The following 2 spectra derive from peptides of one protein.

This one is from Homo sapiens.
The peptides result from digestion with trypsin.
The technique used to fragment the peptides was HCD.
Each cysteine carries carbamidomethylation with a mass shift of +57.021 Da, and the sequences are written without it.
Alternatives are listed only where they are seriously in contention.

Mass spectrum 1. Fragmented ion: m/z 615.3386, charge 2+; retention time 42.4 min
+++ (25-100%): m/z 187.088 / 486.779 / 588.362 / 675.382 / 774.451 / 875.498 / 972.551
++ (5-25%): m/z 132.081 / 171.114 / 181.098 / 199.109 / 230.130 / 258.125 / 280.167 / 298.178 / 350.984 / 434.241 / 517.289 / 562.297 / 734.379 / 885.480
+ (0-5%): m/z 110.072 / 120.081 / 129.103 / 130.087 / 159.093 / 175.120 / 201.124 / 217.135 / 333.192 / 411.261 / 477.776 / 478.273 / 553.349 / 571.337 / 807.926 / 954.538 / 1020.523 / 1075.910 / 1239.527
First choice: AWPTVLQTGTR 99%
Ion assignments: 175.120 [y1] | 333.192 [y3] | 434.241 [y4] | 562.297 [y5] | 675.382 [y6] | 774.451 [y7] | 875.498 [y8] | 972.551 [y9] | 486.779 [y9^2+] | 258.125 [b2] | 954.538 [y9-H2O] | 477.776 [y9-H2O^2+] | 230.130 [a2] | 171.114 [int(PT-CO)] | 181.098 [int(PT-H2O)] | 199.109 [int(PT)] | 201.124 [int(TV)] | 280.167 [int(PTV-H2O)] | 298.178 [int(PTV)] | 411.261 [int(PTVL)] | 159.093 [imm W] | 478.273 [y9-H2O^2+ M+1]

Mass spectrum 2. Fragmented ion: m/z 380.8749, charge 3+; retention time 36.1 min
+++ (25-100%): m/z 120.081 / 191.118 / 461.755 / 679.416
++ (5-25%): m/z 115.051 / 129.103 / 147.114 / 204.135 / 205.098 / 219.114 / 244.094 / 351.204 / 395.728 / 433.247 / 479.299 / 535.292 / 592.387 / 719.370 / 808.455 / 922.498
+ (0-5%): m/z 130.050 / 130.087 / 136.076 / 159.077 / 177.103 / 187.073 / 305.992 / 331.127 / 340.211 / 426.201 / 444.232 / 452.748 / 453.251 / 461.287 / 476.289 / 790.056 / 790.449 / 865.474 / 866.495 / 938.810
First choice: AFGGQ[+0.9840]SLKFGK 99%
Ion assignments: 147.114 [y1] | 204.135 [y2] | 351.204 [y3] | 479.299 [y4] | 592.387 [y5] | 679.416 [y6] | 340.211 [y6^2+] | 808.455 [y7] | 865.474 [y8] | 433.247 [y8^2+] | 922.498 [y9] | 461.755 [y9^2+] | 535.292 [y10^2+] | 219.114 [b2] | 129.103 [y1-H2O] | 130.087 [y1-NH3] | 461.287 [y4-H2O] | 790.449 [y7-H2O] | 395.728 [y7-H2O^2+] | 452.748 [y9-H2O^2+] | 191.118 [a2] | 115.051 [int(GG)] | 159.077 [int(GQ[+0.9840]-CO)] | 177.103 [int(FG-CO)] | 187.073 [int(GQ[+0.9840])] | 205.098 [int(FG)] | 244.094 [int(GGQ[+0.9840])] | 331.127 [int(GGQ[+0.9840]S)] | 476.289 [int(SLKF)] | 120.081 [imm F] | 453.251 [y9-H2O^2+ M+1]

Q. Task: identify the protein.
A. Succinate dehydrogenase [ubiquinone] flavoprotein subunit, mitochondrial (SDHA, P31040).

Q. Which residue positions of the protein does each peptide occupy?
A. AWPTVLQTGTR (21-31), AFGGQSLKFGK (172-182).

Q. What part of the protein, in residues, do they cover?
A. Covered residues: 22/664 (3%).